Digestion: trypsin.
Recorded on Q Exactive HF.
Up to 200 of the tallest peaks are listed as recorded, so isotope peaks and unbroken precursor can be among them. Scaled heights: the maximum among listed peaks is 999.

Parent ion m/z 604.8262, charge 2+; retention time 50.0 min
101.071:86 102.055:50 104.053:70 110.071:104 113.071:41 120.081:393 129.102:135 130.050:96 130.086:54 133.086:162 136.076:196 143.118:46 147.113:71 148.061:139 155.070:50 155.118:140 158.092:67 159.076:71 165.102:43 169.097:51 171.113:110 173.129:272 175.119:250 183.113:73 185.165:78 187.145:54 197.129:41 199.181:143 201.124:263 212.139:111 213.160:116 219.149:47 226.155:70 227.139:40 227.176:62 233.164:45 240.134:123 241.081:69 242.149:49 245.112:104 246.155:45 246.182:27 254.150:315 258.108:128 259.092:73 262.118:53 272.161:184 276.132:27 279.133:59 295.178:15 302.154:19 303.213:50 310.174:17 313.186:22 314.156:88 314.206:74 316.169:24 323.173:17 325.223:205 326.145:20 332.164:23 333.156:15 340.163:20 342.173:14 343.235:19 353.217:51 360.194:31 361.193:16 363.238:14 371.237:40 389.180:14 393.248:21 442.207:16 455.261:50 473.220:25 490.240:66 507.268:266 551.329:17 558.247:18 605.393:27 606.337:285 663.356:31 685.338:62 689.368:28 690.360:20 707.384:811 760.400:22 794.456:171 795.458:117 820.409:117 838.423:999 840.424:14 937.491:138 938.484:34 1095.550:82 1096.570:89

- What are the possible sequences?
  LGTVMTVFNAR (very high)

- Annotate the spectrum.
  immonium M 104.053
immonium F 120.081
a2 143.118
y1-17 158.092
internal GT 159.076
b2 171.113
internal TV-28 173.129
y1 175.119
internal TV-18 183.113
internal TV 201.124
y2 246.155
b3-18 254.150
internal FN 262.118
b3 272.161
internal TVM-18 314.156
internal TVM 332.164
internal FNA 333.156
b4-18 353.217
y4-17 490.240
y4 507.268
y6-18 689.368
y6-17 690.360
y6 707.384
y7-18 820.409
y7 838.423
y8 937.491